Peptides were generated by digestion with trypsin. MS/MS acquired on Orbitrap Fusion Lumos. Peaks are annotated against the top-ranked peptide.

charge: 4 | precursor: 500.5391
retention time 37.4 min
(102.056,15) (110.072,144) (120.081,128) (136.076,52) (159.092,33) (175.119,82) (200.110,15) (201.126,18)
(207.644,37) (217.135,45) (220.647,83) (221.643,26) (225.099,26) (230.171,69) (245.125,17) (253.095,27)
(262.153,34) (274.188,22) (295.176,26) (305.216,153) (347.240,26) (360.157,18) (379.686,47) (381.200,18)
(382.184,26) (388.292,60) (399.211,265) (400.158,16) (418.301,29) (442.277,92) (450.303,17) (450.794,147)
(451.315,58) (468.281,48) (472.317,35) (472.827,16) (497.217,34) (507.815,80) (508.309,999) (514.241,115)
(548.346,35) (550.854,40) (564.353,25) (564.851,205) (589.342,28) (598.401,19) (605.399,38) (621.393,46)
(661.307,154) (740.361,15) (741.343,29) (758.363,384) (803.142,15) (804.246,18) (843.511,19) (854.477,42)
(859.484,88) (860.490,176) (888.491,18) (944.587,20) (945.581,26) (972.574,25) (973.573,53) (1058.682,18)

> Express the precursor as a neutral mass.
Subtract 1.00728 from the m/z and multiply the result by 4: 1998.127 Da.

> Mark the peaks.
110.072 is immonium H | 120.081 is immonium F | 136.076 is immonium Y | 175.119 is y1 | 200.110 is y3++ | 225.099 is int(HS) | 245.125 is y2-NH3 | 253.095 is int(DH) | 262.153 is y2 | 305.216 is whole tag | 360.157 is int(PFD) | 379.686 is y6++ | 381.200 is y3-H2O | 382.184 is y3-NH3 | 399.211 is y3 | 442.277 is b2-NH3++ | 450.794 is b2++ | 468.281 is b1 | 497.217 is y4-NH3 | 508.309 is b3++ | 514.241 is y4 | 564.851 is b4++ | 621.393 is b5++ | 661.307 is y5 | 740.361 is y6-H2O | 741.343 is y6-NH3 | 758.363 is y6 | 860.490 is b9-H2O++

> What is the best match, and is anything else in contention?
(tmtpro)-YK(tmtpro)DILPFDHSR
Probability correct: 99%

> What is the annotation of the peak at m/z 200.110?
m/z 200.110 is due to y3++, that is, the last 3 residues (HSR), charge 2+.

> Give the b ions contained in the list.
b1, b2, b3, b4 and b5.

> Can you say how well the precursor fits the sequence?
The m/z calculates to 500.5369, so the error is +4.4 ppm.

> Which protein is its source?
Tyrosine-protein phosphatase non-receptor type 12 (Ptpn12, P35831), residues 64 to 74.